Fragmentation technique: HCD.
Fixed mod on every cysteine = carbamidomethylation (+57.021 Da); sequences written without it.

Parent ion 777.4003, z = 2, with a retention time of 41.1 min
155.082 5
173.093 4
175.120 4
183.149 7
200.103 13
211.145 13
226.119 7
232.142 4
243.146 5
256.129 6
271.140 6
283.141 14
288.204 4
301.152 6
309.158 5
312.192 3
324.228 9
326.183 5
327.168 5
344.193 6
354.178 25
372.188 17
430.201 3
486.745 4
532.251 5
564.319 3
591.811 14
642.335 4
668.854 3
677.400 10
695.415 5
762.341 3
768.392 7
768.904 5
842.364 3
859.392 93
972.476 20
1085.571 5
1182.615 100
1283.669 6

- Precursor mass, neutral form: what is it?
  Taking the proton mass 1.00728 off the m/z and then multiplying by 2 gives 1552.786 Da.

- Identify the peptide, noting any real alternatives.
  AGAATPLLPTENGEGR
Chance of being right: 0.99

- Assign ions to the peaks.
  1182.615 [y11]; 859.392 [y8]; 354.178 [b5-18]; 972.476 [y9]; 372.188 [b5]; 591.811 [y11^2]; 200.103 [b3]; 211.145 [int. PL]; 677.400 [b8-18]; 324.228 [int. PLL]; 768.392 [parent-18^2]; 183.149 [int. PL-28]; 271.140 [b4]; 1283.669 [y12]; 344.193 [a5]; 301.152 [int. GAAT]; 155.082 [int. AT-18]; 243.146 [a4]; 695.415 [b8]; 1085.571 [y10]; 532.251 [y5]; 486.745 [y9^2]; 232.142 [y2]; 175.120 [y1]; 642.335 [y12^2]; 173.093 [int. AT]; 668.854 [y13-18^2]; 842.364 [y8-17]; 430.201 [y8^2]; 762.341 [y7]; 312.192 [int. TPL]; 564.319 [b7-18]

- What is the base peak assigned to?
  It is y11 at m/z 1182.615: the last 11 residues (PLLPTENGEGR), charge 1+.

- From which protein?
  Interleukin-1 receptor-associated kinase-like 2 (IRAK2, O43187), residues 549 to 564.

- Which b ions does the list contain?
  b3, b4, b5 and b8.

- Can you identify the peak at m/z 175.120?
  Peak m/z 175.120 -> y1: the last residue (R), charge 1+.